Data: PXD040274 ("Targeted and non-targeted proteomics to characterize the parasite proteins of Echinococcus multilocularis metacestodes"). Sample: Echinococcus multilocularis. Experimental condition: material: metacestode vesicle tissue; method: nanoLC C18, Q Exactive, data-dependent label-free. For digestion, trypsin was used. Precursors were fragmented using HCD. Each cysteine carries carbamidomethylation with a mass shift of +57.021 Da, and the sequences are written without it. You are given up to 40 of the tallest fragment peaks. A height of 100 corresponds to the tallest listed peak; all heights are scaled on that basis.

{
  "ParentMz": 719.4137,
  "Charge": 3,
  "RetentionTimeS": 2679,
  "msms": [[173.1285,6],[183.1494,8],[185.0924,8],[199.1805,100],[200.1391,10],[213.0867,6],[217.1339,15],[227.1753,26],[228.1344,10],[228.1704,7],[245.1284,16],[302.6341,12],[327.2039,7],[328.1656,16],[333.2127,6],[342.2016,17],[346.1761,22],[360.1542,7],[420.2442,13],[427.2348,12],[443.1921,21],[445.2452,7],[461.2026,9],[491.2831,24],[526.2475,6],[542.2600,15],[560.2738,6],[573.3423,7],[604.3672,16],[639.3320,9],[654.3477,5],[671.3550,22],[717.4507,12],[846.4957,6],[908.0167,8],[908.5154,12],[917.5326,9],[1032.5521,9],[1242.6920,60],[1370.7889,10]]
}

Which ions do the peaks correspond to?
y3 = 333.2127, y4 = 420.2442, y5 = 491.2831, y6 = 604.3672, y7 = 717.4507, y8 = 846.4957, y9 = 917.5326, y10 = 1032.5521, y12 = 1242.6920, y13 = 1370.7889, y17++ = 908.0167, b2 = 227.1753, b3 = 342.2016, y2-H2O = 228.1704, a2 = 199.1805, int(DP-CO) = 185.0924, int(DP) = 213.0867, int(PF-CO) = 217.1339, int(PF) = 245.1284, int(PFT-H2O) = 328.1656, int(PFT) = 346.1761, int(DPF) = 360.1542, int(PFTV) = 445.2452, int(DPFT) = 461.2026, int(PIDAE) = 526.2475, int(PFTVK) = 573.3423, int(PIDAEL) = 639.3320, y17++ iso1 = 908.5154

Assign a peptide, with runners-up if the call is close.
IIDPFTVKPIDAELIASSVK, 99%

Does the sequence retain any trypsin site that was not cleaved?
Zero.

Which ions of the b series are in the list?
b2 and b3.

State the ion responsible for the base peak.
m/z 199.1805 represents a2, namely the first 2 residues (II), charge 1+, minus CO.